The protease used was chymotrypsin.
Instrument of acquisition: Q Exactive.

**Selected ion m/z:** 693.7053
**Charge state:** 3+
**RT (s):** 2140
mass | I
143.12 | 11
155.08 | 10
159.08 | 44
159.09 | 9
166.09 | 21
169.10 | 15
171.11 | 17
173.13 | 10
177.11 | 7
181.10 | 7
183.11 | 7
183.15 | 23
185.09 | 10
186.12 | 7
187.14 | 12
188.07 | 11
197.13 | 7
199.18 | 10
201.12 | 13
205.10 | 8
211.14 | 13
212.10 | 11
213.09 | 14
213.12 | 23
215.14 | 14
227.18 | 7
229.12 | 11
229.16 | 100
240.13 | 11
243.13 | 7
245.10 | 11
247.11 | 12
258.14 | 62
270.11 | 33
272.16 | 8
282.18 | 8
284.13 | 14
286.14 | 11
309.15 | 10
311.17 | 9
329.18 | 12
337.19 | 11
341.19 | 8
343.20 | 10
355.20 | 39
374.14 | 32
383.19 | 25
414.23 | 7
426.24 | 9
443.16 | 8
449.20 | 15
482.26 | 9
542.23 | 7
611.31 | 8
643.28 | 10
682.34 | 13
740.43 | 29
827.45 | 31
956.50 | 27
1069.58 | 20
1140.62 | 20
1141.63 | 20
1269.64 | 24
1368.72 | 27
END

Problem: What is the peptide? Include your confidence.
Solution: SAVAPDGIVEAIESPAHRFL
ID confidence: almost certain

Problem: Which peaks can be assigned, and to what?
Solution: 159.08 [b(2)] | 240.13 [b(3)-H2O] | 258.14 [b(3)] | 270.11 [int PDG] | 284.13 [int APD] | 286.14 [int DGI] | 311.17 [b(4)-H2O] | 329.18 [b(4)] | 383.19 [int VAPD] | 414.23 [y(7)(2+)] | 426.24 [b(5)] | 482.26 [int PDGIV] | 611.31 [int PDGIVE] | 740.43 [y(6)] | 827.45 [y(7)] | 956.50 [y(8)] | 1069.58 [y(9)] | 1140.62 [y(10)] | 1269.64 [y(11)] | 1368.72 [y(12)]

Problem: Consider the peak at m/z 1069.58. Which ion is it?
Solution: The peak at m/z 1069.58 is assigned to y(9), which represents the last 9 residues (IESPAHRFL), charge 1+.

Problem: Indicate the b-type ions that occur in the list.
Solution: b2, b3, b4 and b5.

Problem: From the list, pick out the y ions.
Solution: y6, y7, y8, y9, y10, y11 and y12.

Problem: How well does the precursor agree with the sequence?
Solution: theoretical_mz=693.7005; error=+6.9 ppm.